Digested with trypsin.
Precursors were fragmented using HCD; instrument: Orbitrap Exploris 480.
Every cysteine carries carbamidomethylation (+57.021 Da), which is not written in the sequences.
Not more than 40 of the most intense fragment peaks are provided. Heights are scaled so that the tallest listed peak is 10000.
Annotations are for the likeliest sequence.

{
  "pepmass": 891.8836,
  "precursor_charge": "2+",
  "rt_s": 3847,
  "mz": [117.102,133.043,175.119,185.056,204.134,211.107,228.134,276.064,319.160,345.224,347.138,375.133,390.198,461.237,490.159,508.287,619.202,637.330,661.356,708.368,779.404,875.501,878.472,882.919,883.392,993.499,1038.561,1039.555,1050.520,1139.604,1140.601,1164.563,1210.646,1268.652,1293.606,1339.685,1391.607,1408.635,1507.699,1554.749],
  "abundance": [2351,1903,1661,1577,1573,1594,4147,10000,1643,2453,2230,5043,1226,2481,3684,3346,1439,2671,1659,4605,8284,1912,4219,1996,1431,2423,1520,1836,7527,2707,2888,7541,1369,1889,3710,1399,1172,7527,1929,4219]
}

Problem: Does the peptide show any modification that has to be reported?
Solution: No.

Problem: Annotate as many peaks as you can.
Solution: y1 (175.119), y3 (345.224), y4 (508.287), y5 (637.330), y6 (708.368), y7 (779.404), y8 (878.472), y9 (993.499), y10 (1050.520), y11 (1164.563), y12 (1293.606), y13 (1408.635), y14 (1507.699), b2 (276.064), b3 (375.133), b4 (490.159), b5 (619.202), y13-NH3 (1391.607), a1 (133.043), a3 (347.138)

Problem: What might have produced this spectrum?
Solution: CDVDENGDVAAEYGIR, confident

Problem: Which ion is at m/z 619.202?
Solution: The annotation at m/z 619.202 is b5, which stands for the first 5 residues (CDVDE), charge 1+.

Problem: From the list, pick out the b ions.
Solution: b2, b3, b4 and b5.